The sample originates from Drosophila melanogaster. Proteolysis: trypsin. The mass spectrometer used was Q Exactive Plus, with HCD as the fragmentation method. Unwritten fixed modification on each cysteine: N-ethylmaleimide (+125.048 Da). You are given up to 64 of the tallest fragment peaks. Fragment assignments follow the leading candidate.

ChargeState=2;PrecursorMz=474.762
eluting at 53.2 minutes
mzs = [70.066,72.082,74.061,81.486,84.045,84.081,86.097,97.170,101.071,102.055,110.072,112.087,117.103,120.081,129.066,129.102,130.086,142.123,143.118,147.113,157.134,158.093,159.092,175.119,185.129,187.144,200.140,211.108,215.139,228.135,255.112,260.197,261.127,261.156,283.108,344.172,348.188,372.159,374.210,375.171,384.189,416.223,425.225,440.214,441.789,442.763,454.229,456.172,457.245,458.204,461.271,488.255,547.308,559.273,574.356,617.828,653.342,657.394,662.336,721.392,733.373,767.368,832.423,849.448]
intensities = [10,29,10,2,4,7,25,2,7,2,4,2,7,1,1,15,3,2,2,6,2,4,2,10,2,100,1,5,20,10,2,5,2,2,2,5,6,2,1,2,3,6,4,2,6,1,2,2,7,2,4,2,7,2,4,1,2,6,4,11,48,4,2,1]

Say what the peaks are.
147.113 -> y1; 261.156 -> y2; 348.188 -> y3; 461.271 -> y4; 574.356 -> y5; 721.392 -> y6; 849.448 -> y7; 425.225 -> y7^2; 228.135 -> b2; 375.171 -> b3; 488.255 -> b4; 129.102 -> y1-H2O; 130.086 -> y1-NH3; 657.394 -> y6-CH4SO; 832.423 -> y7-NH3; 416.223 -> y7-H2O^2; 211.108 -> b2-NH3; 200.140 -> a2; 442.763 -> precursor-CH4SO^2; 374.210 -> M(ox)LL internal; 72.082 -> imm(V); 84.045 -> imm(Q-NH3); 84.081 -> imm(K-NH3); 86.097 -> imm(L/I); 101.071 -> imm(Q)

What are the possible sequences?
VQM(ox)LLSNK
How sure: firm

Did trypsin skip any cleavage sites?
Count: 0.